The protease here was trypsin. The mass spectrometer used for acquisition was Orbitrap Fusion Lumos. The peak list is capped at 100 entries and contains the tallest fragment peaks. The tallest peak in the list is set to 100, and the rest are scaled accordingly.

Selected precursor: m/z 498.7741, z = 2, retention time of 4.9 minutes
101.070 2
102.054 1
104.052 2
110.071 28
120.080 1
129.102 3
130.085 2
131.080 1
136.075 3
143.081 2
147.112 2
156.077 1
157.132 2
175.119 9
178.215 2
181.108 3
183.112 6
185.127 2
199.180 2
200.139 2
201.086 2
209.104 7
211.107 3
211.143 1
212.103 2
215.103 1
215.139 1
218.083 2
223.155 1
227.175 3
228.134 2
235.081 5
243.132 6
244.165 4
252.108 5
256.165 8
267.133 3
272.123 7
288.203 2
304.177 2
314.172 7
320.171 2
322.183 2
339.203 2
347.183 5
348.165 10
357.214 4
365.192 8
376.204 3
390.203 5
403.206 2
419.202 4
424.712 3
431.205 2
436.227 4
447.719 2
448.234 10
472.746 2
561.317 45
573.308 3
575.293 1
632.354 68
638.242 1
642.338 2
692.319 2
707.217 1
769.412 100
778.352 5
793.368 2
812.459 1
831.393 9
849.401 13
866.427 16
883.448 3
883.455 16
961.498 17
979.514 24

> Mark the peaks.
- 110.071: immonium H
- 157.132: int. AL-CO
- 175.119: y1
- 181.108: int. HA-CO
- 185.127: int. AL
- 200.139: a2
- 209.104: int. HA
- 211.107: b2-NH3
- 228.134: b2
- 252.108: int. NH
- 288.203: y2
- 347.183: b3-H2O
- 348.165: b3-NH3
- 365.192: b3
- 403.206: b7-NH3(2+)
- 419.202: b4-NH3
- 431.205: y3-NH3
- 436.227: b4
- 448.234: y3
- 561.317: y4
- 632.354: y5
- 692.319: b6-NH3
- 769.412: y6
- 866.427: y7-NH3
- 883.455: y7

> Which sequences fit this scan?
* LNHALC[Carbamidomethyl]LR - 99%